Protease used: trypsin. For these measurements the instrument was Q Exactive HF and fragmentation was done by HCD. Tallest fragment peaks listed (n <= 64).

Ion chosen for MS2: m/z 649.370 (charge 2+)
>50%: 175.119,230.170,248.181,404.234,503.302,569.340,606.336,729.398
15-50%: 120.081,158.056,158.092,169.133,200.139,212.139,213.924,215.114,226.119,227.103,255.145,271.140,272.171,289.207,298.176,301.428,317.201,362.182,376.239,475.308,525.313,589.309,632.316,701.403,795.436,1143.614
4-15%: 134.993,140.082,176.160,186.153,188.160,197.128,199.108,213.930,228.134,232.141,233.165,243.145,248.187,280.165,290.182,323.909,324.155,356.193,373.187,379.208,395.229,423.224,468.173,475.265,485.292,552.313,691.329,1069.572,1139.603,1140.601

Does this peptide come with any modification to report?
Yes, specifically a TMT 6/10/11-plex tag on the N-terminus.

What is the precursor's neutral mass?
1296.725 Da, calculated as (m/z − 1.00728) × 2.

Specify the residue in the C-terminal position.
Arginine, i.e. R.

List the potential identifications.
(+229.16)-SSVPEPVTPR
Certainty: 0.99

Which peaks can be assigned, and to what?
whole tag at 230.170 | b5 at 729.398 | b3 at 503.302 | y1 at 175.119 | y5 at 569.340 | b2 at 404.234 | y2-17 at 255.145 | a3 at 475.308 | y1-17 at 158.092 | y7 at 795.436 | y2 at 272.171 | b1 at 317.201 | a2 at 376.239 | PE internal at 227.103 | PVT internal at 298.176 | VP-28 internal at 169.133 | a5 at 701.403 | a1 at 289.207 | PVT-18 internal at 280.165 | y3-17 at 356.193 | VP internal at 197.128 | TP internal at 199.108 | VPEP internal at 423.224 | y5-17 at 552.313 | b3-18 at 485.292 | PEP internal at 324.155 | PVTP internal at 395.229

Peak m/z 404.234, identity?
At m/z 404.234 the ion is b2, which denotes the first 2 residues (SS), charge 1+.

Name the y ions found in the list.
y1, y2, y5 and y7.

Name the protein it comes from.
Potassium/sodium hyperpolarization-activated cyclic nucleotide-gated channel 3 (Hcn3, O88705), residues 762 to 771.